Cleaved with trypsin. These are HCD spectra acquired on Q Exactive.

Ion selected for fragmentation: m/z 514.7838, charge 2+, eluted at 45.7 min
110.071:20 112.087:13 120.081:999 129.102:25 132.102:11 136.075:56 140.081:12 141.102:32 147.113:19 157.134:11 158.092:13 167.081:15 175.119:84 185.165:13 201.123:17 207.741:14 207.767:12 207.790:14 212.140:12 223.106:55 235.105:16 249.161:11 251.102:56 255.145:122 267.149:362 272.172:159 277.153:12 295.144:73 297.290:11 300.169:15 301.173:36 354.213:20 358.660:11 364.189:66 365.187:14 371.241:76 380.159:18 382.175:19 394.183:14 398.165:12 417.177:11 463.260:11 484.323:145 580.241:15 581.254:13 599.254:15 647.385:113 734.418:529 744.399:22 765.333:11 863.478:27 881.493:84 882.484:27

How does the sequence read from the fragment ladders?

The 2+ precursor at m/z 514.7838 corresponds to a neutral mass of 1027.553 Da.

y series (read from the C-terminus; start 19.018, water plus a proton):
y1 175.119: +156.101 = R
y2 272.172: +97.053 = P
y3 371.241: +99.069 = V
y4 484.323: +113.082 = L/I
y5 647.385: +163.062 = Y
y6 734.418: +87.033 = S
y7 881.493: +147.075 = F
The whole peptide (MH+) lies 147.07 above the last y ion, matching F

Reading the b ions from the N-terminus, with a proton (1.007) as the start:
b2 295.144: +294.137 = a mass that would fit F + F
b3 382.175: +87.031 = S

FFSYLVPR is the matched peptide, and its calculated mass is 1027.549 Da. The masses do not tell L from I, so that choice is not read from the ladders.

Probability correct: 99%
Fragment ions: 112.09: imm R-NH3, 120.08: imm F, 136.08: imm Y, 158.09: y1-NH3, 175.12: y1, 223.11: SY-CO internal, 235.11: FS internal, 249.16: YL-CO internal, 251.10: SY internal, 255.15: y2-NH3, 267.15: a2, 272.17: y2, 277.15: YL internal, 295.14: b2, 354.21: y3-NH3, 364.19: SYL internal, 371.24: y3, 382.18: b3, 484.32: y4, 647.39: y5, 734.42: y6, 863.48: y7-H2O, 881.49: y7